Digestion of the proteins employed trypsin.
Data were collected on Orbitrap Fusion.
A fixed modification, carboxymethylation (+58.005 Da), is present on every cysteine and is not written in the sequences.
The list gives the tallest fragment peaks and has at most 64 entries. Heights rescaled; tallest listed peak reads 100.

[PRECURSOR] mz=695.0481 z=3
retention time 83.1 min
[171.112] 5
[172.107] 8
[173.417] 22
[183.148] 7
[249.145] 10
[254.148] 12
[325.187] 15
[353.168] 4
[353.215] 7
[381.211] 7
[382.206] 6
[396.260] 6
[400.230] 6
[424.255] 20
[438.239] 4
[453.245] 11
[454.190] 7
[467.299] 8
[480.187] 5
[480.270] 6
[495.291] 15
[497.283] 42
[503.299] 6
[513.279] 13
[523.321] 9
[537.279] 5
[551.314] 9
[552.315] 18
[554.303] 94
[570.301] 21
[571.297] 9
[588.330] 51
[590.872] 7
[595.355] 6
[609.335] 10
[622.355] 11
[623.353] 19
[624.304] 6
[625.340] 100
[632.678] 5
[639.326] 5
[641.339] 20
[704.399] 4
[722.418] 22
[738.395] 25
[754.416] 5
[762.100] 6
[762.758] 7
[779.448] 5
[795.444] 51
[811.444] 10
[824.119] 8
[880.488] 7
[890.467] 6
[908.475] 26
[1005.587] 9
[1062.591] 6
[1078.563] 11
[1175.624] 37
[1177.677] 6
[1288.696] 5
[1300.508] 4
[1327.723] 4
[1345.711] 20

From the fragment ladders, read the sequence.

Neutral mass 2082.122 Da (precursor m/z 695.0481, 3+).

y ladder from the C-terminus, baseline water + proton = 19.018:
y? 400.230: +381.212 = unidentified residues
y? 497.283: +97.053 = P
y? 554.303: +57.020 = G
y? 625.340: +71.037 = A
y? 795.444: +170.104 = a gap (could be A + V, or G + L/I, in either order)
y? 1005.587: +210.143 = a gap (could be L/I + P, in either order)
y? 1062.591: +57.004 = G
The whole peptide (MH+) lies 1020.54 above the last y ion, matching unidentified residues

b ladder from the N-terminus, baseline proton = 1.007:
b2 171.112: +170.105 = a gap (could be A + V, or G + L/I, in either order)
b4 325.187: +154.075 = a gap (could be G + P, in either order)
b5 424.255: +99.068 = V
b6 495.291: +71.036 = A
b7 552.315: +57.024 = G
b8 623.353: +71.038 = A
b9 722.418: +99.065 = V
b10 779.448: +57.030 = G
b11 908.475: +129.027 = E
b13 1078.563: +170.088 = a gap (could be A + V, or G + L/I, in either order)
b14 1175.624: +97.061 = P
b15 1288.696: +113.072 = L/I
b16 1345.711: +57.015 = G

b 908.475 plus y 1062.591 differs from the neutral mass plus two protons by 113.07 = P(+15.99)
b 1345.711 plus y 625.340 differs from the neutral mass plus two protons by 113.09 = L/I

What the steps support is [170.105][154.075]VAGAVGEP(+15.99)GPLGLAGP[381.212]; they leave the rest open. L is written for L/I.

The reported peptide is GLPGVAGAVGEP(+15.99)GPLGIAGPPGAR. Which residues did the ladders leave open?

GL accounts for the 170.105 gap (calc. 170.106).
PG accounts for the 154.075 gap (calc. 154.074).
PGAR accounts for the 381.212 gap (calc. 381.212).
Whole peptide: calculated 2082.122 Da, measured 2082.122.

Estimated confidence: good, 90%
Ions assigned:
y4 400.230
y5 497.283
y5(2+) 249.145
y6 554.303
y7 625.340
y9 795.444
y11 1005.587
y11(2+) 503.299
y12 1062.591
y13(2+) 588.330
b2 171.112
b4 325.187
b5 424.255
b6 495.291
b7 552.315
b8 623.353
b9 722.418
b10 779.448
b11 908.475
b13 1078.563
b14 1175.624
b15 1288.696
b16 1345.711
y6-NH3 537.279
b9-H2O 704.399
b11-H2O 890.467
b16-H2O 1327.723
a5 396.260
a6 467.299
a8 595.355
a11 880.488
internal-PGV 254.148
internal-P(+15.99)GPL 381.211
internal-PGVAG 382.206
internal-PGVAGA 453.245